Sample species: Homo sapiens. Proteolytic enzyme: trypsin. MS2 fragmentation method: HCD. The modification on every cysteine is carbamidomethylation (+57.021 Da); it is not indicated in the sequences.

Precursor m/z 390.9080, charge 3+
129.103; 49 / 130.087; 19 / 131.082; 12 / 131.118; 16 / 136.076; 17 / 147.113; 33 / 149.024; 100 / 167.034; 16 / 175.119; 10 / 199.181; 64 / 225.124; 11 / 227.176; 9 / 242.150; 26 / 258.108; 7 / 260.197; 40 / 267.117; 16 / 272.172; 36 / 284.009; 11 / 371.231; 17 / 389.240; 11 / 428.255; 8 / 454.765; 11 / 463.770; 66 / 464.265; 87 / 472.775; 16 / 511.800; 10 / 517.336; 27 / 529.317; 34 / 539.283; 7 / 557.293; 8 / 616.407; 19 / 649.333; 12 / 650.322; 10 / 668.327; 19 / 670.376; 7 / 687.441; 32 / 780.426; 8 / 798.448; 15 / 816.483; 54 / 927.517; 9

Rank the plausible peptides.
LLQEAVKEIK
Reliability: confident, 99%
Other contenders: n/a

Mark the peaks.
129.103 y1-H2O+; 130.087 y1-NH3+; 147.113 y1+; 199.181 a2+; 227.176 b2+; 242.150 int. LQ; 258.108 int. QE; 260.197 y2+; 371.231 y3-H2O+; 389.240 y3+; 463.770 y8-H2O++; 464.265 y8-NH3++; 472.775 y8++; 517.336 y4+; 529.317 y9++; 616.407 y5+; 687.441 y6+; 816.483 y7+; 927.517 y8-NH3+

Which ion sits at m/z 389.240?
At m/z 389.240: y3+, corresponding to the last 3 residues (EIK), charge 1+.

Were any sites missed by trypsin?
The missed-cleavage count is 1, with no cut after K7.